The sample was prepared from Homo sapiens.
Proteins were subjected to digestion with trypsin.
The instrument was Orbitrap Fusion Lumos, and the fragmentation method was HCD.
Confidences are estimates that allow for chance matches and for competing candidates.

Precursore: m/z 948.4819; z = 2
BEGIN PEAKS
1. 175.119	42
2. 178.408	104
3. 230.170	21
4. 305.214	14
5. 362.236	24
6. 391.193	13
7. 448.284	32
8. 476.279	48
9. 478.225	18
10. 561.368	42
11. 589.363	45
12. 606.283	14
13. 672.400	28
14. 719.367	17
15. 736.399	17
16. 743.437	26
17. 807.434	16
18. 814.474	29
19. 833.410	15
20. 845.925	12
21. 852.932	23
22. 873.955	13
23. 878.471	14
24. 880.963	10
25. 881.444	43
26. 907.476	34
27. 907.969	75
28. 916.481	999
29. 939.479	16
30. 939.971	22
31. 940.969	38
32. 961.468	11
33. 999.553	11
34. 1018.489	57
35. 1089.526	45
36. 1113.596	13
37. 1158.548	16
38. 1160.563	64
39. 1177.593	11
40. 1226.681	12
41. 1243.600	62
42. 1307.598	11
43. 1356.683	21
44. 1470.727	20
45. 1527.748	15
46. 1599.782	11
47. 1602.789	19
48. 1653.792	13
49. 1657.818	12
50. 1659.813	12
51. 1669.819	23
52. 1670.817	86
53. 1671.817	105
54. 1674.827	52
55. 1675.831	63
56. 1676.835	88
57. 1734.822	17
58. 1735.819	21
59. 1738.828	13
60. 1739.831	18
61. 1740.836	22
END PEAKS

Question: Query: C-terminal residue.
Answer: Arginine (R)

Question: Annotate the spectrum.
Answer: {"y1 +R": 175.119, "y3 +SE": 391.193, "y4 +S": 478.225, "y5 +Q": 606.283, "y6 +L": 719.367, "y7 +N": 833.410, "y8 +Q": 961.468, "y9 +G": 1018.489, "y10 +A": 1089.526, "y11 +A": 1160.563, "y12 +M[Oxidation]": 1307.598, "b1 +[TMTpro]-G": 362.236, "b2 +N": 476.279, "b3 +L": 589.363, "b4 +M[Oxidation]": 736.399, "b5 +A": 807.434, "b6 +A": 878.471, "b9 +GQN": 1177.593, "y12-CH4SO": 1243.600, "y13-CH4SO": 1356.683, "y14-CH4SO": 1470.727, "b4-CH4SO": 672.400, "b5-CH4SO": 743.437, "b6-CH4SO": 814.474, "b8-CH4SO": 999.553, "b9-CH4SO": 1113.596, "b10-CH4SO": 1226.681, "a2": 448.284, "a3": 561.368, "precursor-CH4SO(2+)": 916.481, "precursor-H2O(2+)": 939.479, "precursor-NH3(2+)": 939.971, "intact tag": 305.214}

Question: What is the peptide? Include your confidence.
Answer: [TMTpro]-GNLM[Oxidation]AAGQNLQSSER (confidence 0.99)

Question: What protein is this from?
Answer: PAX-interacting protein 1 (PAXIP1, Q6ZW49), residues 310 to 324.

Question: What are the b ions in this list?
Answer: b1, b2, b3, b4, b5, b6 and b9.

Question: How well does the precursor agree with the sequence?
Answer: 0.0 ppm, based on a calculated m/z of 948.4819.